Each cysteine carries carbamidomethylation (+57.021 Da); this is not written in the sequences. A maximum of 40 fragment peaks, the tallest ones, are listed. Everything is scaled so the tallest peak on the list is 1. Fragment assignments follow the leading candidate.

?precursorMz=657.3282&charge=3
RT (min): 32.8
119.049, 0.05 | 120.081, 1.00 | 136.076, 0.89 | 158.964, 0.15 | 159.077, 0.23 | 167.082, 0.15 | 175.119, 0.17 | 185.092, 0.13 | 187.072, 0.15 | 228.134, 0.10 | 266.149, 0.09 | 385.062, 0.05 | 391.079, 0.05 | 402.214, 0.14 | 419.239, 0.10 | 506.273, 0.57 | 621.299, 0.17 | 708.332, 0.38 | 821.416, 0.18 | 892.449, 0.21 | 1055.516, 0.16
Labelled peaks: 175.119 -> y1 +R, 419.239 -> y3 +PF, 506.273 -> y4 +S, 621.299 -> y5 +D, 708.332 -> y6 +S, 821.416 -> y7 +L, 892.449 -> y8 +A, 1055.516 -> y9 +Y, 187.072 -> b2 +DA, 402.214 -> y3-NH3, 159.077 -> a2, 167.082 -> int(PS-H2O), 185.092 -> int(PS), 228.134 -> int(GGL), 120.081 -> F immonium, 136.076 -> Y immonium
Possible identities:
1. DAFGGLAPSVYALSDSPFR - almost certain, 99%
Elemental formula: C90H132N22O28
Matched intensity: 93%
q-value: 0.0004

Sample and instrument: Enzymatic digestion was performed using trypsin. Instrument | Q Exactive.